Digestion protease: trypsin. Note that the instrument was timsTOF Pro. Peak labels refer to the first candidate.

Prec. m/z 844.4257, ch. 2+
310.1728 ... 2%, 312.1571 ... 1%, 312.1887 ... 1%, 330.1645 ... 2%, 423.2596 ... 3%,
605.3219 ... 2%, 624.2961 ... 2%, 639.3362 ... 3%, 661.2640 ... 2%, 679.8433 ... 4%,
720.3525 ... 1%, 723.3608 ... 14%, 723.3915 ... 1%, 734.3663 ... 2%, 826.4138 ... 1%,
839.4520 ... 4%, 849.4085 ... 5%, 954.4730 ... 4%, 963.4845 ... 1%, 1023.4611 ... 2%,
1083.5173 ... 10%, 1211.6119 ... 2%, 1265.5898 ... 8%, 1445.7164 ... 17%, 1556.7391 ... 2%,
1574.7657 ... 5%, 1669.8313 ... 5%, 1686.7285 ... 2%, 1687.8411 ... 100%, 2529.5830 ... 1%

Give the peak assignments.
310.1728: y2
423.2596: y3
639.3362: y5
839.4520: y7
954.4730: y8
1083.5173: y9
1211.6119: y10
679.8433: y11++
1445.7164: y12
723.3608: y12++
1574.7657: y13
330.1645: b3
605.3219: b5
734.3663: b6
849.4085: b7
1265.5898: b11
1556.7391: y13-H2O
312.1571: b3-H2O
624.2961: b11-H2O++
1687.8411: precursor

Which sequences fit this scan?
LESFKEDLSTDIYK
Probability correct: 99%

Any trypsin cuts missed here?
1 left uncut: after K5.

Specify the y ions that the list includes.
y2, y3, y5, y7, y8, y9, y10, y11, y12 and y13.

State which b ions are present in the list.
b3, b5, b6, b7 and b11.

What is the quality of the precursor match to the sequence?
theoretical_mz=844.4249; error=+1.0 ppm.